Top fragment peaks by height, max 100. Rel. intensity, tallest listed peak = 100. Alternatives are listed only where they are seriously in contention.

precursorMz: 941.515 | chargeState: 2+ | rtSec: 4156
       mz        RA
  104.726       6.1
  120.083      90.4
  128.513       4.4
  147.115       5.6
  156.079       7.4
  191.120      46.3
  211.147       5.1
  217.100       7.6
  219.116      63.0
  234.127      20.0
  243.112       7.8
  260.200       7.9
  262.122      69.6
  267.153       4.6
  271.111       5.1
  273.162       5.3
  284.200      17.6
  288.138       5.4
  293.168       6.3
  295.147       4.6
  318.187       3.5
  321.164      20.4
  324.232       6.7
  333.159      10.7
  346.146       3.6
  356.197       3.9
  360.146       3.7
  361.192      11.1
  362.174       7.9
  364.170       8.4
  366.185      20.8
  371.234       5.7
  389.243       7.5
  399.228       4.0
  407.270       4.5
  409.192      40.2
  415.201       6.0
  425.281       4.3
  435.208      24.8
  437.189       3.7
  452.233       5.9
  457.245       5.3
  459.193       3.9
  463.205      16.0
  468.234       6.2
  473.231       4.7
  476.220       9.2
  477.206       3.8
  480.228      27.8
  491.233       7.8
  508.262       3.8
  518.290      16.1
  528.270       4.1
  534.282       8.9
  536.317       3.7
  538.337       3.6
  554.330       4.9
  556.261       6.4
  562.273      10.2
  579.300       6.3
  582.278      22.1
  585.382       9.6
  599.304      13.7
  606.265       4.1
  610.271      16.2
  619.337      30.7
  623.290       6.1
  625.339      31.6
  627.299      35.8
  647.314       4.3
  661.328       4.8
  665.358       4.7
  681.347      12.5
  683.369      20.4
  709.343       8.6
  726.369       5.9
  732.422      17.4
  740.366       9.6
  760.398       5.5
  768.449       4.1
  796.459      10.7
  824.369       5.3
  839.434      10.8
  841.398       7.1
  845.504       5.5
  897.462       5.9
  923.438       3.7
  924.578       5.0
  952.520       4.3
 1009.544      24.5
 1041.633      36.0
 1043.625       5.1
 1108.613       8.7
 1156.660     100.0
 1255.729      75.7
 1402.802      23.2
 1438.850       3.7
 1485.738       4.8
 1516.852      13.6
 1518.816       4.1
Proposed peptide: LGIIDDFVGIVDPATLSH
Conf.: almost certain, 99%
Modifications: none
Formula: C86H136N20O27
Intensity explained: 19%
Fragment ions: 120.08 -> Imm-F; 156.08 -> y1+; 243.11 -> y2+; 284.20 -> b3+; 356.20 -> y3+; 457.25 -> y4+; 619.34 -> y12-H2O++; 625.34 -> y6+; 740.37 -> y7+; 839.43 -> y8+; 952.52 -> y9+; 1009.54 -> y10+; 1108.61 -> y11+; 1485.74 -> y14+

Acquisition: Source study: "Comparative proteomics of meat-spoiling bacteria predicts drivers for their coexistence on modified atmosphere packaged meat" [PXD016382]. Conditions of this sample: material: bacterial cells; medium: meat simulation medium; time: exponential growth phase. Protein cleavage by trypsin. Acquisition details: instrument Q Exactive HF-X, fragmentation HCD.